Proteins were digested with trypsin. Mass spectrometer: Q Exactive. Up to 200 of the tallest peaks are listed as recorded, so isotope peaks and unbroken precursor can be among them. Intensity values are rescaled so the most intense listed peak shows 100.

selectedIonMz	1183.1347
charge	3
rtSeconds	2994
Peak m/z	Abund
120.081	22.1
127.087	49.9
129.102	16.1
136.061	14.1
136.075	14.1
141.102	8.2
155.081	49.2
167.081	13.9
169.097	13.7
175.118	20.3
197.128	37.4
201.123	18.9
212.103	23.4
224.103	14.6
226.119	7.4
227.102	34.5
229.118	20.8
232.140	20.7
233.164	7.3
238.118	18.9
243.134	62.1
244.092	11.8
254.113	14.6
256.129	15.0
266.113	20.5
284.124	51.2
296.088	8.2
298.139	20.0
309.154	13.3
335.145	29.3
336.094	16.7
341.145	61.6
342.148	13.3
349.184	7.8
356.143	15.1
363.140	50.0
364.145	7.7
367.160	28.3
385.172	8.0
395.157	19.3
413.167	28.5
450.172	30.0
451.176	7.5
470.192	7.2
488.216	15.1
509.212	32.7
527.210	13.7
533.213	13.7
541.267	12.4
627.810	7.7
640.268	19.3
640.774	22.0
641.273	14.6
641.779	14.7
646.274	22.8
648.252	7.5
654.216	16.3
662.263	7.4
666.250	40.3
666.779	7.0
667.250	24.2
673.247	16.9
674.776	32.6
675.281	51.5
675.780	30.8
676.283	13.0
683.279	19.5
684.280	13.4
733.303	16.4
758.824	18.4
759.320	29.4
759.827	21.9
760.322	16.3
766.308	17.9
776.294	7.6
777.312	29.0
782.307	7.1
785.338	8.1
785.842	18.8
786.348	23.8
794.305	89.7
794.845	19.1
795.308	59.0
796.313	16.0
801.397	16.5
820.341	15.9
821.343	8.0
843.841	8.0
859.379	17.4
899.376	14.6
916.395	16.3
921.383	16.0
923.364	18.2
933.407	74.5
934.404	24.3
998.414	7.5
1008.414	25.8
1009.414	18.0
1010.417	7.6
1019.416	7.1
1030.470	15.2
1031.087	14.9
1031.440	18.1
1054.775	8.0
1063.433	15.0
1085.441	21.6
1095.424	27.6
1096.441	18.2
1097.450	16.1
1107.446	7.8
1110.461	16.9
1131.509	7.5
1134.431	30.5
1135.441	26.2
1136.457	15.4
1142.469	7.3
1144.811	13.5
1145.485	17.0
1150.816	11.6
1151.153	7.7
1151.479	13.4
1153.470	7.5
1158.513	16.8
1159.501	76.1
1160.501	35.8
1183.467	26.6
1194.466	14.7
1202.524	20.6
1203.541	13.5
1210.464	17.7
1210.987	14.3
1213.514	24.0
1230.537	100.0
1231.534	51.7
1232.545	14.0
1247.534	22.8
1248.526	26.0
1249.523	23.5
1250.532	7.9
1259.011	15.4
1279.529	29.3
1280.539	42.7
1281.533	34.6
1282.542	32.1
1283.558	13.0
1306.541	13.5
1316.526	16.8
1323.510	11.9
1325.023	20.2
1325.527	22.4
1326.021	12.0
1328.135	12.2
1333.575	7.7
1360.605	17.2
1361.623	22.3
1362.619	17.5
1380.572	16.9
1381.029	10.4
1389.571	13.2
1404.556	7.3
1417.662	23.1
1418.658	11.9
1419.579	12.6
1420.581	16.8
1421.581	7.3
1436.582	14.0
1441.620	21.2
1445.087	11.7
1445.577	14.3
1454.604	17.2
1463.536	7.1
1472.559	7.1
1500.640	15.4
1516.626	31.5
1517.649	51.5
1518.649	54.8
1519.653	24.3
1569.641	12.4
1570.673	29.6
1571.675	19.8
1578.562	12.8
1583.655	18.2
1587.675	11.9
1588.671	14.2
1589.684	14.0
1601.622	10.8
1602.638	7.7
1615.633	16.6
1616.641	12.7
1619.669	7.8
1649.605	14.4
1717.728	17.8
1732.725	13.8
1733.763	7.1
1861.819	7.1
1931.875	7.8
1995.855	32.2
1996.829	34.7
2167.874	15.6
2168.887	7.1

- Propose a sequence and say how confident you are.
  #1 GPEENYSRPEAPNEFYDGDHDNDKES[Phospho]DVEI (99%)

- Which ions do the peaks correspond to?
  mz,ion
899.376,y(7)
155.081,b(2)
284.124,b(3)
413.167,b(4)
527.210,b(5)
777.312,b(7)
933.407,b(8)
1030.470,b(9)
1159.501,b(10)
1230.537,b(11)
1441.620,b(13)
1570.673,b(14)
785.842,b(14)²⁺
1717.728,b(15)
859.379,b(15)²⁺
1995.855,b(17)
998.414,b(17)²⁺
2167.874,b(19)
1325.023,b(23)²⁺
243.134,y(2)-H2O
801.397,y(7)-H3PO4
1145.485,y(10)-H3PO4
1454.604,y(13)-H3PO4
1569.641,y(14)-H3PO4
1649.605,y(14)-H2O
1110.461,y(19)-H3PO4²⁺
1420.581,y(24)-H2O²⁺
1583.655,y(27)-H3PO4²⁺
266.113,b(3)-H2O
395.157,b(4)-H2O
673.247,b(6)-NH3
1142.469,b(10)-NH3
1213.514,b(11)-NH3
1259.011,b(22)-NH3²⁺
1380.572,b(24)-NH3²⁺
1445.087,b(25)-NH3²⁺
127.087,a(2)
256.129,a(3)
385.172,a(4)
1131.509,a(10)
298.139,int. PEA
341.145,int. PNE
356.143,int. PEE
488.216,int. PNEF
766.308,int. PNEFYD
120.081,immonium F
136.075,immonium Y
342.148,int. PNE iso1
786.348,b(14)²⁺ iso1
934.404,b(8) iso1
1160.501,b(10) iso1
1231.534,b(11) iso1
1232.545,b(11) iso2
1325.527,b(23)²⁺ iso1
1326.021,b(23)²⁺ iso2
1445.577,b(25)-NH3²⁺ iso1
1571.675,b(14) iso1
2168.887,b(19) iso1

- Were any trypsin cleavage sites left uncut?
  1 found, after K24.